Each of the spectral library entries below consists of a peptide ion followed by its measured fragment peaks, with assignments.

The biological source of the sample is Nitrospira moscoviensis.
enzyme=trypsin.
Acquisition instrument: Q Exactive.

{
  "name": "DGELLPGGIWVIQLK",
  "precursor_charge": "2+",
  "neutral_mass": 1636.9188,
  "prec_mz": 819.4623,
  "x": [144.080, 171.091, 173.055, 175.118, 187.070, 199.179, 212.102, 243.132, 260.195, 274.101, 284.086, 297.190, 300.152, 302.097, 314.110, 325.185, 369.174, 370.158, 387.184, 388.254, 397.171, 415.180, 483.262, 486.300, 500.270, 501.337, 511.265, 582.337, 600.403, 610.331, 723.415, 778.346, 786.482, 851.472, 877.418, 964.553, 1013.611, 1110.661, 1139.536, 1210.568],
  "int": [205, 189, 208, 94, 55, 48, 68, 119, 49, 69, 80, 114, 83, 1000, 103, 188, 90, 208, 74, 53, 71, 314, 64, 130, 48, 118, 159, 61, 60, 253, 124, 73, 79, 80, 65, 56, 59, 454, 50, 53],
  "label": ["", "", "b_2", "", "GE internal", "", "PGG internal", "EL internal", "y_2", "a_3", "b_3-H2O", "", "GEL internal", "b_3", "", "LPGG internal", "", "", "a_4", "y_3", "b_4-H2O", "b_4", "", "", "", "y_4", "PGGIW internal", "", "y_5", "PGGIWV internal", "", "", "y_6", "", "", "", "y_9", "y_10", "", ""]
}
Confidence in the match: 99%

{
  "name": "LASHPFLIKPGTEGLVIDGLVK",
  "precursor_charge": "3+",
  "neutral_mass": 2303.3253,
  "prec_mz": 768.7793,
  "x": [178.133, 179.092, 185.127, 197.103, 217.132, 225.097, 242.185, 245.127, 246.180, 261.158, 277.165, 296.134, 324.130, 358.211, 363.213, 381.223, 391.206, 409.217, 416.284, 443.299, 471.294, 531.315, 644.394, 649.366, 653.346, 654.339, 713.420, 713.917, 743.463, 766.423, 781.437, 830.972, 879.503, 882.457, 913.569, 948.559, 1200.671, 1279.730, 1297.732, 1425.820],
  "int": [185, 138, 87, 314, 176, 314, 125, 540, 311, 91, 121, 89, 115, 1000, 227, 433, 182, 422, 387, 194, 230, 111, 193, 152, 111, 147, 89, 93, 142, 237, 176, 134, 272, 151, 229, 205, 132, 100, 616, 93],
  "label": ["", "", "b_2", "SH-CO internal", "PF-CO internal", "SH internal", "IK internal", "PF internal", "y_2", "FL internal", "", "ASH internal", "", "PFL internal", "", "a_4", "b_4-H2O", "b_4", "y_4", "", "PFLI internal", "y_5", "y_6", "y_13²⁺", "b_6", "", "y_14²⁺", "y_14²⁺ M+1", "y_7", "b_7", "b_15²⁺", "b_16²⁺", "b_8", "", "y_9", "y_18²⁺", "y_12", "y_13-H2O", "y_13", "y_14"]
}
Confidence in the match: 99%

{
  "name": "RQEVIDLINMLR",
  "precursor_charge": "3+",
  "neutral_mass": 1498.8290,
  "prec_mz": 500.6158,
  "x": [107.704, 115.086, 120.080, 129.102, 151.822, 169.271, 175.119, 209.051, 229.118, 233.163, 246.087, 288.202, 289.159, 406.406, 412.264, 414.204, 485.277, 513.275, 516.248, 533.286, 544.257, 646.363, 741.388, 854.458],
  "int": [172, 162, 473, 245, 151, 156, 579, 202, 310, 190, 170, 263, 240, 183, 180, 260, 195, 455, 208, 776, 204, 363, 1000, 247],
  "label": ["", "", "", "", "", "", "y_1", "", "EV internal", "", "NM internal", "y_2", "", "", "", "b_3", "y_8-H2O²⁺", "b_4", "", "y_4", "", "y_5", "b_6", "b_7"]
}
Confidence in the match: 99%